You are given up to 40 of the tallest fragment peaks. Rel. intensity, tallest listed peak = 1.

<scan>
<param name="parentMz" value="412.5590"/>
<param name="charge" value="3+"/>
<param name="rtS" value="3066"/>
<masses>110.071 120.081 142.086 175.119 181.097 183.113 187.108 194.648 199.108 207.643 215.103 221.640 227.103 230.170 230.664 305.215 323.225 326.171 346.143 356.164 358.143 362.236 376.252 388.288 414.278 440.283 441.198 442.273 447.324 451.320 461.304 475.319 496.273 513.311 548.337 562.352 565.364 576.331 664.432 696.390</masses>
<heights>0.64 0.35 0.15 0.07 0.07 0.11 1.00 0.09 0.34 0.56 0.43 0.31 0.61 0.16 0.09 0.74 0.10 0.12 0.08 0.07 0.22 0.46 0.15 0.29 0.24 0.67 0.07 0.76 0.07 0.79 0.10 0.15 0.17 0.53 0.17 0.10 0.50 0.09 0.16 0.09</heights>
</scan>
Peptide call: DVMPEVNK[TMTpro]
Conf.: 99%
Could also be: none close
PTMs: a TMTpro tag on K8; Calculated mass: 1234.6552 Da; Intensity explained: 35%; Cleavages seen: 5 of 7; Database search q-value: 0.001; From protein: Glucose-6-phosphate isomerase (Gpi, Q6P6V0); Protein positions: 117-124
Explained peaks:
- a(2)+, 187.108
- b(2)+, 215.103
- tag ion, 305.215
- internal PEV, 326.171
- b(3)+, 346.143
- internal MPE, 358.143
- y(1)+, 451.320
- y(2)-NH3+, 548.337
- y(2)+, 565.364
- y(3)+, 664.432

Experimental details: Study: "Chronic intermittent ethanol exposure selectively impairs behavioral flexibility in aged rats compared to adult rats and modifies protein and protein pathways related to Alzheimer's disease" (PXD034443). Taxon: Rattus norvegicus. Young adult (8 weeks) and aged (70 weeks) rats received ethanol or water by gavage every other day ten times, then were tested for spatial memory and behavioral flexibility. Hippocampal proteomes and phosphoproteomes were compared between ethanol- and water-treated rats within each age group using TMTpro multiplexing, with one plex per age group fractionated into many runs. Recorded for this sample: material: hippocampus; time: young adult (8 weeks old at start); tmt mix: ethanol gavage and water gavage rats; fraction: 11. Digestion: trypsin. What were the spectra measured on? Q Exactive HF.